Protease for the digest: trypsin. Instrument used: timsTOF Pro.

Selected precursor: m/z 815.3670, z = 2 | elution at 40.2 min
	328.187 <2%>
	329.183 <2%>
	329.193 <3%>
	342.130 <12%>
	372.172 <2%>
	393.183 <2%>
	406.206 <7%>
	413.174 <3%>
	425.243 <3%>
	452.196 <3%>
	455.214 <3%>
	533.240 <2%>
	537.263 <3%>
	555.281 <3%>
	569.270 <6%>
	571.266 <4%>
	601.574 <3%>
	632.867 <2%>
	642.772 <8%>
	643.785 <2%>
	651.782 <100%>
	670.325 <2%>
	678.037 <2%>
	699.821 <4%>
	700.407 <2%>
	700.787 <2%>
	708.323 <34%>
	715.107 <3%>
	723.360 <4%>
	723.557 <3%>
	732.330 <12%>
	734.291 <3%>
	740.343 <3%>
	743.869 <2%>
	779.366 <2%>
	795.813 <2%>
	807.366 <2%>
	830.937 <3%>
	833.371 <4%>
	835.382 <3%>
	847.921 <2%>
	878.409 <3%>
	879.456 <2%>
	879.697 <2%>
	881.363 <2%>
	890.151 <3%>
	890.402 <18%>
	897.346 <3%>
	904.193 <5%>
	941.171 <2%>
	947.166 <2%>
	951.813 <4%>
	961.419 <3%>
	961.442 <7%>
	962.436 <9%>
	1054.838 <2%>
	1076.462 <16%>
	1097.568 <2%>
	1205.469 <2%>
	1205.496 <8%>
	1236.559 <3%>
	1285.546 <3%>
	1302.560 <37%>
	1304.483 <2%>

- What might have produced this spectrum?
  1. DVLPEDAGTYYC[Carbamidomethyl]VK: 0.99

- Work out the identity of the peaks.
  y3 (406.206) | y4 (569.270) | y5 (732.330) | y6 (833.371) | y7 (890.402) | y8 (961.442) | y9 (1076.462) | y10 (1205.496) | y11 (1302.560) | y11^2 (651.782) | y12^2 (708.323) | b3 (328.187) | b4 (425.243) | b7 (740.343) | y11-17 (1285.546) | y11-18^2 (642.772) | y12-17^2 (699.821) | b8-18 (779.366) | int PED (342.130)

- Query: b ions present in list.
  b3, b4 and b7.

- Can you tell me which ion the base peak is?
  m/z 651.782: y11^2, the last 11 residues (PEDAGTYYCVK), charge 2+.

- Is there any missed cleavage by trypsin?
  There are none.